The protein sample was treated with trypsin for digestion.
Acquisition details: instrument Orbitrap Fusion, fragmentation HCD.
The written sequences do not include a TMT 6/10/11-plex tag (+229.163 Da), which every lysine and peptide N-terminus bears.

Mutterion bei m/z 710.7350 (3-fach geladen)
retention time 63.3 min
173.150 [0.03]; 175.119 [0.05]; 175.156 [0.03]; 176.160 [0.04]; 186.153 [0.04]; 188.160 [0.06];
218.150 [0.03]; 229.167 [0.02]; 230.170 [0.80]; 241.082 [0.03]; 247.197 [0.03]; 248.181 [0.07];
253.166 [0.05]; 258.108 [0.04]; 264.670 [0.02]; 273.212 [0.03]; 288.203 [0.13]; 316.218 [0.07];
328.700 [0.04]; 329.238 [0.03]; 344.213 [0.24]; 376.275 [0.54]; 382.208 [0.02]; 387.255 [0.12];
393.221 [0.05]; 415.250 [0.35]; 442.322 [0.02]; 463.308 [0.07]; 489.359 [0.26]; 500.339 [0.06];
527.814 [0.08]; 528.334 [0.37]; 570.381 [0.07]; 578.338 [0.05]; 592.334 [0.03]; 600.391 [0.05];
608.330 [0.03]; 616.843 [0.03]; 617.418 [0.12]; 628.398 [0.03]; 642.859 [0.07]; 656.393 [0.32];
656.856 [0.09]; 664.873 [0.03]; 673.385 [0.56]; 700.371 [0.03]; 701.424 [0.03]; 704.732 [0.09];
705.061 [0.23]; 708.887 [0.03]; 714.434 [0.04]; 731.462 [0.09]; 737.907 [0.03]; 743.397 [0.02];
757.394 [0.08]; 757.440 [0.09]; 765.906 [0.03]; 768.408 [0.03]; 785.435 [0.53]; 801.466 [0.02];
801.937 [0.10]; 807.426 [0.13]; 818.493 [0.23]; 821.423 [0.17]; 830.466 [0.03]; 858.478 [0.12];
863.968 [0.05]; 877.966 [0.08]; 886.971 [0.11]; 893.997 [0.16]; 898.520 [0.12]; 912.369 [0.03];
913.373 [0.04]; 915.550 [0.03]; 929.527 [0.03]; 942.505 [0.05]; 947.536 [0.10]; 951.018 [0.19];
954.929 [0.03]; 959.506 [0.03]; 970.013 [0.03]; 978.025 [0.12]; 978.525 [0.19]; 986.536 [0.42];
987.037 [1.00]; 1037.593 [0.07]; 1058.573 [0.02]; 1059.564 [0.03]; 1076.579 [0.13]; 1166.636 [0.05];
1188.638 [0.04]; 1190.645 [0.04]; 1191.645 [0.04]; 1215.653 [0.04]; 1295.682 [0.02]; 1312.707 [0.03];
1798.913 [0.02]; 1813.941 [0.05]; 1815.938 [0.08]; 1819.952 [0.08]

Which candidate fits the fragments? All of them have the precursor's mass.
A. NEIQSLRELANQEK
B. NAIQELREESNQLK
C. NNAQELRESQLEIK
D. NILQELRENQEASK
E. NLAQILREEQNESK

Choose B, NAIQELREESNQLK. Count the b and y ions that match: 5 for A, 27 for B, 8 for C, 7 for D and 9 for E.

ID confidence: 99%
Peak assignments:
whole tag 230.17
int QE 258.11
a1 316.22
b1 344.21
y1 376.28
a2 387.26
b2 415.25
y2 489.36
a3 500.34
b7++ 527.81
b3 528.33
b8++ 592.33
y3-NH3 600.39
y8-NH3++ 608.33
y8++ 616.84
y3 617.42
a4 628.40
b4 656.39
b9++ 656.86
y9-NH3++ 664.87
y9++ 673.39
b10++ 700.37
precursor-H2O+++ 704.73
precursor-NH3+++ 705.06
y4-NH3 714.43
y4 731.46
y10++ 737.91
b11++ 757.39
a5 757.44
b5-NH3 768.41
b5 785.44
y5-NH3 801.47
y11++ 801.94
y5 818.49
b12++ 821.42
y12++ 858.48
b13++ 877.97
y13++ 894.00
b6 898.52
y6-H2O 929.53
y6 947.54
b7-NH3 1037.59
y7-H2O 1058.57
y7 1076.58
b8-NH3 1166.64
y8-NH3 1215.65
b9-NH3 1295.68
b9 1312.71